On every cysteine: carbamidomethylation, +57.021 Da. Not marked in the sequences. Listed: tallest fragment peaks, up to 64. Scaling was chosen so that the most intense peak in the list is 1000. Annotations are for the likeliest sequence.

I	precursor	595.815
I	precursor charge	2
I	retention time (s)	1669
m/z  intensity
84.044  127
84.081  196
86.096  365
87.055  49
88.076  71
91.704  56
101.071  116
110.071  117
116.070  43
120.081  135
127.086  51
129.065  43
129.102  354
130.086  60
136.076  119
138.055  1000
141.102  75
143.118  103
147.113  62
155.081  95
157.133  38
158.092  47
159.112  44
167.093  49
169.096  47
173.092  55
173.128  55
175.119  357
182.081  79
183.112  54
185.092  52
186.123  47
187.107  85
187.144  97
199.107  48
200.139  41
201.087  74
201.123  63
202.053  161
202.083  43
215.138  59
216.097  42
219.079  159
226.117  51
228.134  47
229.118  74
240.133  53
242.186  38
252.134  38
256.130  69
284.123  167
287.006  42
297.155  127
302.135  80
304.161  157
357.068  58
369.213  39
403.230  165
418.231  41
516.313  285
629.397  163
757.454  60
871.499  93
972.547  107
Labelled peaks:
- y1, 175.119
- y2, 304.161
- y3, 403.230
- y4, 516.313
- y5, 629.397
- y6, 757.454
- y7, 871.499
- y8, 972.547
- b2, 219.079
- y1-17, 158.092
- b2-64, 155.081
- b3-64, 256.130
- immonium E-18, 84.044
- immonium L/I, 86.096
- immonium N, 87.055
- immonium Q, 101.071
Sequences that fit:
1. AM(ox)TNQILVER, 0.99
Elemental formula: C49H87N15O17S | Monoisotopic mass: 1189.6125 Da | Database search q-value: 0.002 | Neutral mass: 1189.615 Da | Specificity: one end was not made by the enzyme

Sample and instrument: Runs compare knockout and wild-type samples across two acquisition batches. The later batch pairs liver and lung samples from individual knockout and wild-type animals; the earlier batch splits samples into H and L groups. Proteolysis: trypsin. The peptide ions were fragmented by HCD.